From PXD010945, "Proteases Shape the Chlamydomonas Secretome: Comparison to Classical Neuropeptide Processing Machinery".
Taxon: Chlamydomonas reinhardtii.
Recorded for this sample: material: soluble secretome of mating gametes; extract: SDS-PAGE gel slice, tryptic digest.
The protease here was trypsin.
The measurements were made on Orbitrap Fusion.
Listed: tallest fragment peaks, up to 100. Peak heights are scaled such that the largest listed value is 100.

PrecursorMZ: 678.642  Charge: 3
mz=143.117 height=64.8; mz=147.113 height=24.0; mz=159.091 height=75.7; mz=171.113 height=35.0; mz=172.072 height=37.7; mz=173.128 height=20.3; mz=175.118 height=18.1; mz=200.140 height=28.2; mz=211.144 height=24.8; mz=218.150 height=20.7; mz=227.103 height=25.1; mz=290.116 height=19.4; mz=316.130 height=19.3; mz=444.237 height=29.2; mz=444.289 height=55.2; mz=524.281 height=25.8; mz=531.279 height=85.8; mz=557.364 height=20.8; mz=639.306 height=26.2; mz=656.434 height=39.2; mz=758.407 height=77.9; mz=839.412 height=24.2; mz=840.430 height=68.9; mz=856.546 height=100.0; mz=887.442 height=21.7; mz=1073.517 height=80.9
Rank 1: GNYDADDPIWENISPEAK
Confidence in the match: 90%
Chemical formula: C89H128N22O33 | Monoisotopic mass: 2032.9014 Da | Bond coverage: 8 of 17 | Measured neutral mass: 2032.904 Da
Labelled peaks: y1 = 147.113, imm W = 159.091, b2 = 172.072, y2-H2O = 200.140, int(PI) = 211.144, y2 = 218.150, int(PE) = 227.103, int(WE) = 316.130, y4 = 444.237, y5 = 531.279, y7 = 758.407, y8 = 887.442, y9 = 1073.517